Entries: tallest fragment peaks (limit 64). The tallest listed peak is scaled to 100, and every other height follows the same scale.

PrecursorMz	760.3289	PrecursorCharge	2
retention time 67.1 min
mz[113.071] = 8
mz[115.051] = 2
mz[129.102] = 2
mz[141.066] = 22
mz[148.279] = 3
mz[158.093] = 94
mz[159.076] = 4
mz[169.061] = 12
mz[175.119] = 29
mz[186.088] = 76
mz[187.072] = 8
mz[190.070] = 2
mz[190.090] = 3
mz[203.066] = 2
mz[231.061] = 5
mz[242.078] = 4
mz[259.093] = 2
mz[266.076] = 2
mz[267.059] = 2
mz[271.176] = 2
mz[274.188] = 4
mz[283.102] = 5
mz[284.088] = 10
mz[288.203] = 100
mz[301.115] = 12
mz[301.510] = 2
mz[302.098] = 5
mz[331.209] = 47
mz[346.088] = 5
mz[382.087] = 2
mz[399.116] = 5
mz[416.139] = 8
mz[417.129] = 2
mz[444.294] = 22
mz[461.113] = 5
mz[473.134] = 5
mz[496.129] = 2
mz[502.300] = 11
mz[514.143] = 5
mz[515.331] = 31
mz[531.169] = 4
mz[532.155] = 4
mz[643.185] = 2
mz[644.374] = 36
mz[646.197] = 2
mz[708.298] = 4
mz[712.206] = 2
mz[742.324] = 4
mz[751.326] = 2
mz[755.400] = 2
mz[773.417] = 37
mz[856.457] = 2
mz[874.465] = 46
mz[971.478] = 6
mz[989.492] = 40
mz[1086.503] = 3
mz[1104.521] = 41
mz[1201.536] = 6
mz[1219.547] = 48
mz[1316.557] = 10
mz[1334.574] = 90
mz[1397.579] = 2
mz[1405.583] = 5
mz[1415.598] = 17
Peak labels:
a2	158.093
y12	1334.574
b2	186.088
y11	1219.547
y3	331.209
y8	874.465
y10	1104.521
y9	989.492
y7	773.417
y6	644.374
y5	515.331
y1	175.119
y4	444.294
b2-NH3	169.061
b3	301.115
b3-NH3	284.088
y12-H2O	1316.557
int AD	187.072
b4	416.139
y9-H2O	971.478
y11-H2O	1201.536
int ADD	302.098
int DD	231.061
int DDD	346.088
b4-NH3	399.116
int DDDD	461.113
b3-H2O	283.102
b5-NH3	514.143
b5	531.169
int AD-CO	159.076
y2	274.188
y10-H2O	1086.503
y8-H2O	856.457
precursor-H2O 2+	751.326
int ADDD	417.129
b6	646.197
int EE	259.093
int DD-CO	203.066
y7-H2O	755.400
Peptide: NADDDDTEEALGVR
Reliability: 99%
Elemental formula: C59H94N18O29
Monoisotopic mass: 1518.6434 Da
Error: -0.1 ppm
Share of listed intensity explained: 78%
Bond coverage: 12 of 13
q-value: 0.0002
Protein's organism: Gallus gallus
Precursor neutral mass: 1518.643 Da
Stretches of unproven order: N1-A2

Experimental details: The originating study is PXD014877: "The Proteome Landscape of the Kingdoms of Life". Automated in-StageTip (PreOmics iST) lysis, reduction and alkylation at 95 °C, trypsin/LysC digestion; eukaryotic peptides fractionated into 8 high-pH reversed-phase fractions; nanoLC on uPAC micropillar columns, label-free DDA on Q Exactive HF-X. Experimental condition: organism: Gallus gallus; fraction: high-pH fraction 7. The digesting enzyme was trypsin. The data were collected using HCD fragmentation.